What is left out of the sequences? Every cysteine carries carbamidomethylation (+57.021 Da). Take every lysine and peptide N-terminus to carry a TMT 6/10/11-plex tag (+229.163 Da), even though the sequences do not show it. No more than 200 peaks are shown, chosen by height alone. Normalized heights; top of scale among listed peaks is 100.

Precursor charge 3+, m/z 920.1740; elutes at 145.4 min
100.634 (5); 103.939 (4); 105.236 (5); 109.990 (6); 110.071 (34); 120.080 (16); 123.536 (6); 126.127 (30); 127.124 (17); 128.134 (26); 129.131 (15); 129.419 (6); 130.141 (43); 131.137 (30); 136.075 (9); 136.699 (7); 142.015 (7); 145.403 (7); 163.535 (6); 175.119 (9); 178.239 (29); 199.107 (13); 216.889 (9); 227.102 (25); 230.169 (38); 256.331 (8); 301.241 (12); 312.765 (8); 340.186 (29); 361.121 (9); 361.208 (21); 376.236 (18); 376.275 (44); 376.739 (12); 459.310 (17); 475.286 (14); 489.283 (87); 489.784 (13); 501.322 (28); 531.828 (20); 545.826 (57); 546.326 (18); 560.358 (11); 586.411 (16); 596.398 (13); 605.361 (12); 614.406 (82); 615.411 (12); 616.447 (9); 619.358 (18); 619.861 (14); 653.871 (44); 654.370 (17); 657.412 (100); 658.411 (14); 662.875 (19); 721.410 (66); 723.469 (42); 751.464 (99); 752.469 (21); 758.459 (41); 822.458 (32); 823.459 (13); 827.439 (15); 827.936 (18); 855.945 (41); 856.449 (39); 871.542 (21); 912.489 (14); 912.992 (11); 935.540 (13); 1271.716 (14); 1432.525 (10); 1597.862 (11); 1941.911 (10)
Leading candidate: GITLHPELFSVDN[+0.9840]GLLTPTM[+15.9949]K (90%)
Modified residues: deamidation on N13 and oxidation on M20 | Calculated mass: 2757.5028 Da | Precursor mass error: -1.0 ppm | Explained intensity: 85% | Bond coverage: 13 of 20 | Protein: Long-chain-fatty-acid--CoA ligase (ACSL1, A0ABI7X0R7) | Residues: 681-701 | Taxon: Felis catus | Measured neutral mass: 2757.500 Da | Stretches of unproven order: G1-T3, P6-E7, V11-N13, P18-M20
Interpreted peaks:
* 376.275 = y1
* 721.410 = y4
* 361.208 = y4 2+
* 822.458 = y5
* 935.540 = y6
* 501.322 = b3
* 614.406 = b4
* 751.464 = b5
* 376.236 = b5 2+
* 489.283 = b7 2+
* 545.826 = b8 2+
* 619.358 = b9 2+
* 662.875 = b10 2+
* 827.439 = b13 2+
* 855.945 = b14 2+
* 912.489 = b15 2+
* 459.310 = y2-CH4SO
* 560.358 = y3-CH4SO
* 657.412 = y4-CH4SO
* 758.459 = y5-CH4SO
* 871.542 = y6-CH4SO
* 596.398 = b4-H2O
* 653.871 = b10-H2O 2+
* 586.411 = a4
* 723.469 = a5
* 199.107 = int. TP
* 227.102 = int. PE
* 340.186 = int. PEL
* 110.071 = imm. H
* 120.080 = imm. F
* 230.169 = cleaved tag
* 126.127 = tag reporter
* 127.124 = tag reporter
* 128.134 = tag reporter
* 129.131 = tag reporter
* 130.141 = tag reporter
* 131.137 = tag reporter
* 376.739 = b5 2+ 13C
* 489.784 = b7 2+ 13C
* 546.326 = b8 2+ 13C
* 615.411 = b4 13C
* 619.861 = b9 2+ 13C
* 654.370 = b10-H2O 2+ 13C
* 658.411 = y4-CH4SO 13C
* 752.469 = b5 13C
* 823.459 = y5 13C
* 827.936 = b13 2+ 13C
* 856.449 = b14 2+ 13C
* 912.992 = b15 2+ 13C

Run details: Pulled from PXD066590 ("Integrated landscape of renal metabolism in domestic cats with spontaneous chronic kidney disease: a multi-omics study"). The biological material was derived from Felis catus. The digest was prepared with trypsin. Mass spectrometer: Orbitrap Fusion Lumos.